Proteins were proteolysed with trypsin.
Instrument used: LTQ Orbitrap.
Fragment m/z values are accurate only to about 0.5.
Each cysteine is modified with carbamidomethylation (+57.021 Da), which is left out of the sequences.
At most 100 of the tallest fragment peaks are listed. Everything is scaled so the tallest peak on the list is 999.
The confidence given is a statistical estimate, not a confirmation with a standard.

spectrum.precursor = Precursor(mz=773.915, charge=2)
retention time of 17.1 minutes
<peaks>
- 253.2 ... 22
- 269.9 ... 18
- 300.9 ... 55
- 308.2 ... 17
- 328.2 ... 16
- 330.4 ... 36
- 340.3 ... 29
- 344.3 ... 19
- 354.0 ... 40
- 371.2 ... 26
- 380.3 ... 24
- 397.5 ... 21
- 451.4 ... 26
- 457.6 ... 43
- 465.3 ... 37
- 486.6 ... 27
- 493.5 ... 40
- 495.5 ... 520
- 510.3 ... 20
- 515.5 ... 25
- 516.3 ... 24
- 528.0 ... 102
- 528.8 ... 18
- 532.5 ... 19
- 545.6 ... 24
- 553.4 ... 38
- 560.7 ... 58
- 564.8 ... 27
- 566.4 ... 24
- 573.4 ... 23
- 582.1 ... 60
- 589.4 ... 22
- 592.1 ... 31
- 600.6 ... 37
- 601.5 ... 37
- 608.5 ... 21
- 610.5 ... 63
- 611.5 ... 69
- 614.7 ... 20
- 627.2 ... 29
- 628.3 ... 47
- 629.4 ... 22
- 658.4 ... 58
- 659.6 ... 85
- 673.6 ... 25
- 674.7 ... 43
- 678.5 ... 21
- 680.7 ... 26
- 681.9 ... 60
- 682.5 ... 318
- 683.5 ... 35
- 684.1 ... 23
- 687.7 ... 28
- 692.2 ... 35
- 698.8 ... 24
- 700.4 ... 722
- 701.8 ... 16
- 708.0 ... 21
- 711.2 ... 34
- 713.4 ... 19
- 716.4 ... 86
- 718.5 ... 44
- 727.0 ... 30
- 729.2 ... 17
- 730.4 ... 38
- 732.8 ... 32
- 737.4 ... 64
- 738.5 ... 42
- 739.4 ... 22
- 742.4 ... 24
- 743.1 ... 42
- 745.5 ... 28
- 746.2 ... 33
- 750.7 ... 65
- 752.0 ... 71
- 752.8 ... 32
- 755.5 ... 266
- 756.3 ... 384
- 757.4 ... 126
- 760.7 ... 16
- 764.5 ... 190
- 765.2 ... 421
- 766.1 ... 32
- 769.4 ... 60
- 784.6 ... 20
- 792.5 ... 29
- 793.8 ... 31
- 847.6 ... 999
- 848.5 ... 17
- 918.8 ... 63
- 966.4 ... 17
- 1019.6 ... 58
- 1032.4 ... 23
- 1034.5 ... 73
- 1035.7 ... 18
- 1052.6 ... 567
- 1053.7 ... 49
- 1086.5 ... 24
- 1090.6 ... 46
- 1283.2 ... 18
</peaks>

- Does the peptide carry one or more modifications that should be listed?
  No modification to report.

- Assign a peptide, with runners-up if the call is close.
  ATAAAAATAPPSAPPPGK, 99%

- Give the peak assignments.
    847.6 y9
  700.4 b9
  1052.6 b13
  495.5 y5
  765.2 prec-H2O++
  682.5 b9-H2O
  1034.5 b13-H2O
  611.5 b8-H2O
  1019.6 y11
  1053.7 b13 13C
  1090.6 y12
  601.5 a8
  683.5 b9-H2O 13C
  566.4 y6
  380.3 y4-H2O
  1035.7 b13-H2O 13C
  848.5 y9 13C

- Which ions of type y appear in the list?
  y5, y6, y9, y11 and y12.